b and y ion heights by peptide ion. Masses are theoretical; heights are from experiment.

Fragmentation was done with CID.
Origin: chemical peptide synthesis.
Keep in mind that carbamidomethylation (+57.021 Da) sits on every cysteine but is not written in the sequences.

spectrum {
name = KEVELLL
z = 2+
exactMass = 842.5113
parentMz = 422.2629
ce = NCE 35
mz | Height | ion
--- | --- | ---
132.102 | 171 | y(1)
245.186 | 109 | y(2)
258.145 | 3 | b(2)
300.174 | 2 | b(5)^2+
356.716 | 233 | b(6)^2+
357.213 | 233 | b(3)
358.270 | 34 | y(3)
486.256 | 40 | b(4)
487.313 | 39 | y(4)
586.381 | 6 | y(5)
599.340 | 245 | b(5)
712.424 | 999 | b(6)
715.424 | 3 | y(6)
}

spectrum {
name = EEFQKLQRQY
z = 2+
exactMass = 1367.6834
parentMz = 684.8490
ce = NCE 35
mz | Height | ion
--- | --- | ---
259.092 | 79 | b(2)
310.140 | 24 | y(2)
331.661 | 1 | b(5)^2+
354.195 | 4 | y(5)^2+
388.203 | 137 | b(6)^2+
406.161 | 40 | b(3)
418.243 | 59 | y(6)^2+
452.232 | 1 | b(7)^2+
466.241 | 379 | y(3)
482.272 | 49 | y(7)^2+
530.283 | 149 | b(8)^2+
534.219 | 51 | b(4)
555.806 | 680 | y(8)^2+
594.299 | 999 | y(4)
594.312 | 999 | b(9)^2+
620.328 | 200 | y(9)^2+
662.314 | 109 | b(5)
707.383 | 834 | y(5)
775.398 | 142 | b(6)
835.478 | 462 | y(6)
903.457 | 89 | b(7)
963.537 | 144 | y(7)
1059.558 | 123 | b(8)
1110.605 | 58 | y(8)
1187.617 | 3 | b(9)
1239.648 | 1 | y(9)
}

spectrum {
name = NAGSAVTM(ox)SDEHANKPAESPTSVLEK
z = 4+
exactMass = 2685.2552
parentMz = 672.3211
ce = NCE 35
mz | Height | ion
--- | --- | ---
195.123 | 1 | y(3)^2+
243.109 | 8 | b(3)
276.155 | 4 | y(2)
288.174 | 9 | y(5)^2+
330.141 | 15 | b(4)
387.224 | 7 | y(7)^2+
389.239 | 7 | y(3)
401.178 | 13 | b(5)
429.238 | 11 | y(12)^3+
467.252 | 2 | y(13)^3+
488.308 | 10 | y(4)
490.931 | 2 | y(14)^3+
495.261 | 7 | y(9)^2+
500.246 | 20 | b(6)
510.560 | 3 | b(15)^3+
536.618 | 4 | y(15)^3+
566.590 | 6 | b(17)^3+
575.340 | 5 | y(5)
579.306 | 40 | y(11)^2+
579.632 | 40 | y(16)^3+
601.294 | 14 | b(7)
609.604 | 8 | b(18)^3+
617.974 | 12 | y(17)^3+
643.354 | 10 | y(12)^2+
644.267 | 41 | b(13)^2+
646.985 | 26 | y(18)^3+
676.388 | 1 | y(6)
695.997 | 43 | y(19)^3+
700.375 | 5 | y(13)^2+
701.289 | 2 | b(14)^2+
704.648 | 1 | b(21)^3+
729.679 | 100 | y(20)^3+
733.659 | 4 | b(22)^3+
735.894 | 5 | y(14)^2+
748.329 | 4 | b(8)
762.702 | 271 | y(21)^3+
765.336 | 4 | b(15)^2+
766.682 | 4 | b(23)^3+
773.440 | 7 | y(7)
786.381 | 272 | y(22)^3+
804.376 | 9 | b(24)^3+
804.423 | 9 | y(15)^2+
813.862 | 13 | b(16)^2+
834.399 | 999 | y(24)^3+
847.391 | 3 | b(25)^3+
849.381 | 5 | b(17)^2+
858.078 | 29 | y(25)^3+
860.472 | 9 | y(8)
868.944 | 8 | y(16)^2+
926.458 | 2 | y(17)^2+
950.388 | 6 | b(10)
957.418 | 2 | b(19)^2+
989.515 | 5 | y(9)
1005.945 | 1 | b(20)^2+
1043.491 | 5 | y(19)^2+
1056.469 | 2 | b(21)^2+
1060.552 | 2 | y(10)
1079.431 | 1 | b(11)
1094.015 | 4 | y(20)^2+
1143.550 | 1 | y(21)^2+
1149.519 | 3 | b(23)^2+
1157.605 | 7 | y(11)
1216.490 | 2 | b(12)
1222.584 | 1 | y(23)^2+
1270.582 | 1 | b(25)^2+
1285.700 | 1 | y(12)
1287.527 | 1 | b(13)
1529.665 | 1 | b(15)
}